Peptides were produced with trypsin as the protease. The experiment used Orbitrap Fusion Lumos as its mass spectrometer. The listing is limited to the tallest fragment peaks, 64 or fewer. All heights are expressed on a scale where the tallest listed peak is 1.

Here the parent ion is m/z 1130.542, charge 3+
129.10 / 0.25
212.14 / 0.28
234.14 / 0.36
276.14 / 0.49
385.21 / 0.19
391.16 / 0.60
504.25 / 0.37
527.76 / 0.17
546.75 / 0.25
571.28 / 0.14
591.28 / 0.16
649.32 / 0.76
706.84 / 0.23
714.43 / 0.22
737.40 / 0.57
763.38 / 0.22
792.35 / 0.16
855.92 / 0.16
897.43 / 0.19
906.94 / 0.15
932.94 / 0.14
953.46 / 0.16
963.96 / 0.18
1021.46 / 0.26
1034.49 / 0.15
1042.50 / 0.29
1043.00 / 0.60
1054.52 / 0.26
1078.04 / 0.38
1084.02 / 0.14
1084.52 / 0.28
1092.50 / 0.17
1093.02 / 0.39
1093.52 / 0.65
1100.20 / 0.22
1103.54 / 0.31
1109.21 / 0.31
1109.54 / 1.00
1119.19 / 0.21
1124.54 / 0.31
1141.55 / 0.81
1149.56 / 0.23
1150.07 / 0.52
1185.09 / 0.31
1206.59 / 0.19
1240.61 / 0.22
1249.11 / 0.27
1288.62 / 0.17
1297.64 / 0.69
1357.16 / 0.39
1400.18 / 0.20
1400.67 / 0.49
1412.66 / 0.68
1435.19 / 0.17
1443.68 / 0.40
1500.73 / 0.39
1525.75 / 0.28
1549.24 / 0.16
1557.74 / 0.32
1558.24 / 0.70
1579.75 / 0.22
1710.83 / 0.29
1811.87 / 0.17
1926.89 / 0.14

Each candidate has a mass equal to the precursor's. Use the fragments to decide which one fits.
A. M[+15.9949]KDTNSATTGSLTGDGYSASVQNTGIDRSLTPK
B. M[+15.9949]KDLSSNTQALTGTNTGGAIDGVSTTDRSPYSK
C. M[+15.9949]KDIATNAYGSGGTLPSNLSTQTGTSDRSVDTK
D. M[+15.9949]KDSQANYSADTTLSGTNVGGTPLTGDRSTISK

Select B (M[+15.9949]KDLSSNTQALTGTNTGGAIDGVSTTDRSPYSK). The number of matched b and y ions is 4 for A, 35 for B, 6 for C and 5 for D.

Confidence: very strong, 99%
Labelled peaks:
* 234.14 = y2+
* 737.40 = y6+
* 953.46 = y8+
* 1054.52 = y9+
* 527.76 = y9++
* 1141.55 = y10+
* 571.28 = y10++
* 1240.61 = y11+
* 1297.64 = y12+
* 649.32 = y12++
* 1412.66 = y13+
* 706.84 = y13++
* 1525.75 = y14+
* 763.38 = y14++
* 1710.83 = y17+
* 855.92 = y17++
* 1811.87 = y18+
* 1042.50 = y21++
* 1093.02 = y22++
* 1149.56 = y23++
* 1185.09 = y24++
* 1249.11 = y25++
* 1400.18 = y28++
* 1443.68 = y29++
* 1557.74 = y31++
* 276.14 = b2+
* 391.16 = b3+
* 504.25 = b4+
* 591.28 = b5+
* 792.35 = b7+
* 1021.46 = b9+
* 1092.50 = b10+
* 546.75 = b10++
* 897.43 = b18++
* 932.94 = b19++
* 129.10 = y1-H2O+
* 1579.75 = y15-NH3+
* 1084.02 = y22-H2O++
* 1084.52 = y22-NH3++
* 1435.19 = y29-NH3++
* 1549.24 = y31-NH3++
* 212.14 = b2-CH4SO+
* 1288.62 = b12-H2O+
* 1109.21 = precursor-CH4SO+++
* 1124.54 = precursor-H2O+++
* 385.21 = int(IDGV)
* 1043.00 = y21++ iso1
* 1093.52 = y22++ iso1
* 1109.54 = precursor-CH4SO+++ iso1
* 1150.07 = y23++ iso1
* 1400.67 = y28++ iso1
* 1558.24 = y31++ iso1